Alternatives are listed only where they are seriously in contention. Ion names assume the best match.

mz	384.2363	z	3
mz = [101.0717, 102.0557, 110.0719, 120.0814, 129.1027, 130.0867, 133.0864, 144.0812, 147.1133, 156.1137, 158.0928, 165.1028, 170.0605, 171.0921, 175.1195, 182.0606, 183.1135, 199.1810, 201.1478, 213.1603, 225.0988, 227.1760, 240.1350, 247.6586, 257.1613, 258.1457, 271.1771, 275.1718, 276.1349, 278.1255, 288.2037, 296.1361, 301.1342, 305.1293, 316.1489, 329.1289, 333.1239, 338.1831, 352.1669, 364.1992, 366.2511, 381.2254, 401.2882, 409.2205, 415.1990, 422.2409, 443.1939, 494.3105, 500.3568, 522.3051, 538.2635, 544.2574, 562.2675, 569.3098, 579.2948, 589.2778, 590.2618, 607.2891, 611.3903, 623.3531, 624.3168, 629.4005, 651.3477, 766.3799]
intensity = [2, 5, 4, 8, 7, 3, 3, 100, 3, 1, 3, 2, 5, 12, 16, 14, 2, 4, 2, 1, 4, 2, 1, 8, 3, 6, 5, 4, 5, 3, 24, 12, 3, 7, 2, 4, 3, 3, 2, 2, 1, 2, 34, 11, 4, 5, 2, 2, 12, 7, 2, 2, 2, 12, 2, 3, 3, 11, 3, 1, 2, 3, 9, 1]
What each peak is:
- immonium E, 102.0557
- immonium H, 110.0719
- y(1)-NH3, 158.0928
- y(1), 175.1195
- y(3)^2, 201.1478
- y(2)-NH3, 271.1771
- b(3)-H2O, 278.1255
- y(2), 288.2037
- b(3), 296.1361
- internal SHL, 338.1831
- a(4), 381.2254
- y(3), 401.2882
- b(4), 409.2205
- a(5), 494.3105
- y(4), 500.3568
- b(5), 522.3051
- y(5)-H2O, 611.3903
- a(6), 623.3531
- y(5), 629.4005
- b(6), 651.3477
Putative peptide: ASHLLEVLLR
Match confidence: confident, 99%
Alternatives: -
Mass error: +0.1 ppm | Bonds covered: 7 of 9 | Protein's organism: Mus musculus | Observed mass: 1149.687 Da | Order not shown by the fragments: A1-H3

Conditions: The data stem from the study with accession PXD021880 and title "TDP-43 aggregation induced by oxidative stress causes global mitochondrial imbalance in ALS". The sample was prepared from Mus musculus. Proteins were digested with trypsin. MS/MS acquired on Q Exactive HF. Fragment m/z values are singly charged equivalents where a charge could be assigned, and as recorded otherwise.